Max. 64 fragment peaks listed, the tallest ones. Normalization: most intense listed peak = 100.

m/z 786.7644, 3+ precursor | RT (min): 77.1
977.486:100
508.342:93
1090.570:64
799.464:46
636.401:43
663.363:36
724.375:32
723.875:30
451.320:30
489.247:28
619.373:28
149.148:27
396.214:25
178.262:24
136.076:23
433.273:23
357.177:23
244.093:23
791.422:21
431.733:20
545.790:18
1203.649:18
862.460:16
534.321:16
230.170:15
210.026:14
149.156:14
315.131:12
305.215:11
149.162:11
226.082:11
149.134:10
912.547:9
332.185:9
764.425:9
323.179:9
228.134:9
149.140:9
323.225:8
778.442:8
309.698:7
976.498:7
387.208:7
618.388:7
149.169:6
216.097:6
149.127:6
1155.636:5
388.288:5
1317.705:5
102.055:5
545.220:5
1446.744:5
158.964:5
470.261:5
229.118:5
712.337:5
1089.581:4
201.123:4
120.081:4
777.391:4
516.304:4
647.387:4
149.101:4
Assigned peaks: 977.486 b6; 508.342 y2; 1090.570 b7; 799.464 y4; 636.401 y3; 663.363 b3; 451.320 y1; 619.373 y3-NH3; 136.076 imm(Y); 433.273 b1; 357.177 internal INE; 244.093 internal NE; 791.422 b4; 1203.649 b8; 862.460 b5; 534.321 b2; 315.131 internal QAD; 305.215 cleaved tag; 226.082 internal NE-H2O; 912.547 y5; 228.134 internal IN; 618.388 y3-H2O; 216.097 internal NE-CO; 1155.636 y7; 1317.705 b9; 102.055 imm(E); 1446.744 b10; 470.261 internal LINE; 229.118 internal DL; 201.123 internal DL-CO
Peptide: (tmtpro)-QTEQADLINELYQGK(tmtpro)
Match probability: 99%
Not ruled out: nothing close
Modifications: a TMTpro tag on the N-terminus and a TMTpro tag on K15
Formula: C91[13C]14H170N22[15N]4O34
Theoretical neutral mass: 2357.2724 Da
Mass error: -0.4 ppm
Matched intensity: 64%
Backbone bonds with an ion: 14 of 14
From protein: Ubiquitin carboxyl-terminal hydrolase 47 (Usp47, Q8BY87)
Protein positions: 290-304
Taxon: Mus musculus
Residues the ladder does not order: none

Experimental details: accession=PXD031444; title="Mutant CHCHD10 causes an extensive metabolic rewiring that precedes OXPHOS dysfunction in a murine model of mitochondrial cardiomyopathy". Species sampled: Mus musculus. Cleaved with trypsin. Note that the data were acquired on Orbitrap Fusion Lumos with HCD fragmentation.